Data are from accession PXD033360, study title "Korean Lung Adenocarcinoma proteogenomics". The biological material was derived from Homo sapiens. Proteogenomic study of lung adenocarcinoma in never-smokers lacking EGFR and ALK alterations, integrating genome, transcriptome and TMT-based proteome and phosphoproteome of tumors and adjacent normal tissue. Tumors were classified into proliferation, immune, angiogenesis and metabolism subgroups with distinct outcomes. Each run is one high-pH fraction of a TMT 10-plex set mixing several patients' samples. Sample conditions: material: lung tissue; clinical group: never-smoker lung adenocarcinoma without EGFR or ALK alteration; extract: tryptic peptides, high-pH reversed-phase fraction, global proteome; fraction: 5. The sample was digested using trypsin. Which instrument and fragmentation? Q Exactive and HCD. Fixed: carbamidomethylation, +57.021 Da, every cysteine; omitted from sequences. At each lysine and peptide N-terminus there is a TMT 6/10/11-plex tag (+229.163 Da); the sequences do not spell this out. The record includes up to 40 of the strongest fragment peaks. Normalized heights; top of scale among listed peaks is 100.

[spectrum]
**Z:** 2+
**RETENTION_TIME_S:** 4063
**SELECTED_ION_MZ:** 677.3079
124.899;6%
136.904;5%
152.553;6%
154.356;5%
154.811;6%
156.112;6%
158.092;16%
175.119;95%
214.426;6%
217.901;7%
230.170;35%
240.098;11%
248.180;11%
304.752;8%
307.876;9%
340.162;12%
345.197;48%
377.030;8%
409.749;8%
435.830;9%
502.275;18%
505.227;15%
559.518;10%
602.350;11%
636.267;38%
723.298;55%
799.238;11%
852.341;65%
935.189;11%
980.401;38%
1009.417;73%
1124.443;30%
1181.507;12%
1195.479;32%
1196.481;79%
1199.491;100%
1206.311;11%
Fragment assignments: 175.119 y1 | 502.275 y4 | 1009.417 y8 | 345.197 b1 | 505.227 b2 | 636.267 b3 | 723.298 b4 | 852.341 b5 | 980.401 b6 | 158.092 y1-NH3 | 230.170 cleaved tag
Peptide matches:
  DCMSEQQAR | 99%
Chemical formula: C49[13C]4H89N16[15N]O20S2 | Monoisotopic mass: 1352.6016 Da | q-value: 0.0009 | Species: Homo sapiens | Precursor neutral mass: 1352.601 Da